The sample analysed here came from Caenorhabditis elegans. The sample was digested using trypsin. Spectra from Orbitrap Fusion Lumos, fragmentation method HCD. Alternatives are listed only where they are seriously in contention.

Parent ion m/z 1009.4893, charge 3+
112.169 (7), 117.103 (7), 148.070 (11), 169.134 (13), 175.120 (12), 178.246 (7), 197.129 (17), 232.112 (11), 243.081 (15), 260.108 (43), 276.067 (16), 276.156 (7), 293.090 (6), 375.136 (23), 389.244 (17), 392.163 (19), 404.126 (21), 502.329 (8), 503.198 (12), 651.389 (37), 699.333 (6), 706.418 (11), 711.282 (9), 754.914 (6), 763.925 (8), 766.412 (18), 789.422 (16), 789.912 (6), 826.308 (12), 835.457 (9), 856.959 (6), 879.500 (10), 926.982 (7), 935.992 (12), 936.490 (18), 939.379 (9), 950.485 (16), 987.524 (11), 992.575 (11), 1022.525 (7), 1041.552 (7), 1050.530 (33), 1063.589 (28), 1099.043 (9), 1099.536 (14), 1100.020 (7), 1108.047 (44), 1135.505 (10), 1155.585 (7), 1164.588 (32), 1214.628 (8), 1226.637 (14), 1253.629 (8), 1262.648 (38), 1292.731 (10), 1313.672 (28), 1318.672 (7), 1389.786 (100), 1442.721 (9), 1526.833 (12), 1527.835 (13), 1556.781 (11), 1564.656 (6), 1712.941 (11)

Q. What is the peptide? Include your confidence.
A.
* VC[+57.0215]DQPVIN[+0.9840]GGDGTGEHPTQALLDVYTIR (0.98)

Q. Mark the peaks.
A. {"y1 +R": 175.120, "y5": 651.389, "y6 +D": 766.412, "y7 +L": 879.500, "y11": 1292.731, "y12 +P": 1389.786, "y13 +H": 1526.833, "y13++": 763.925, "y15++ +GE": 856.959, "y17++ +GT": 935.992, "y20++ +GGD": 1050.530, "y21++ +N[+0.9840]": 1108.047, "y22++ +I": 1164.588, "y24++ +PV": 1262.648, "b2 +VC[+57.0215]": 260.108, "b3 +D": 375.136, "b4 +Q": 503.198, "y13-H2O++": 754.914, "y17-H2O++": 926.982, "y21-H2O++": 1099.043, "y21-NH3++": 1099.536, "y22-H2O++": 1155.585, "a2": 232.112, "internal-PV-CO": 169.134, "internal-PV": 197.129, "internal-C[+57.0215]D": 276.067, "internal-C[+57.0215]DQ": 404.126, "y17++ iso1": 936.490, "y13 iso1": 1527.835}

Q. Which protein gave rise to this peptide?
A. Multifunctional protein pyr-1 (pyr-1, Q18990), residues 1991 to 2018.

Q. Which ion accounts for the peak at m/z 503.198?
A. The ion b4 gives the peak at m/z 503.198; it corresponds to the first 4 residues (VCDQ), charge 1+.

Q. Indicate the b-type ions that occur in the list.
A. b2, b3 and b4.